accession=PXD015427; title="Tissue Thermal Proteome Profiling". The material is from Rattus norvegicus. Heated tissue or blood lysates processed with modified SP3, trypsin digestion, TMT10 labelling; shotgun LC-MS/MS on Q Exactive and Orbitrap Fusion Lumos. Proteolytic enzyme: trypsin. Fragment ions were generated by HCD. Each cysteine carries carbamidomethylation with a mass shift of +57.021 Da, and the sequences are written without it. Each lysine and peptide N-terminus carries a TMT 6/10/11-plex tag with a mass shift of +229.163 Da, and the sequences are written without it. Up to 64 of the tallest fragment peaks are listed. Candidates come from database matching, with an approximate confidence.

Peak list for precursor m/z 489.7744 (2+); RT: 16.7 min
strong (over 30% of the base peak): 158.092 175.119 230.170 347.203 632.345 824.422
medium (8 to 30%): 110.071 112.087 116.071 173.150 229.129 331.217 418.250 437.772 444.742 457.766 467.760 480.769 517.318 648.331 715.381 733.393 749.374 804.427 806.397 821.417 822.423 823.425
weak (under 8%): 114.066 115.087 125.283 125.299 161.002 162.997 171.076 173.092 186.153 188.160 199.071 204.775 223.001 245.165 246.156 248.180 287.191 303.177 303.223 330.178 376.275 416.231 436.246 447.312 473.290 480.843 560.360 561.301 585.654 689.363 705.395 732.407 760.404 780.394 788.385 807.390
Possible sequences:
1) TSVDTAR (99%)
PTMs: only the fixed ones
Calculated mass: 977.5345 Da
Error: -0.2 ppm
Backbone bonds with an ion: 6 of 6
Order not fixed by the main ion series: none
Peaks accounted for: 175.119: y1, 246.156: y2, 347.203: y3, 561.301: y5, 648.331: y6, 331.217: b1, 418.250: b2, 517.318: b3, 632.345: b4, 733.393: b5, 804.427: b6, 158.092: y1-NH3, 229.129: y2-NH3, 330.178: y3-NH3, 715.381: b5-H2O, 303.223: a1, 705.395: a5, 480.769: precursor-H2O++, 173.092: int. TA, 112.087: Imm-R-NH3, 230.170: whole tag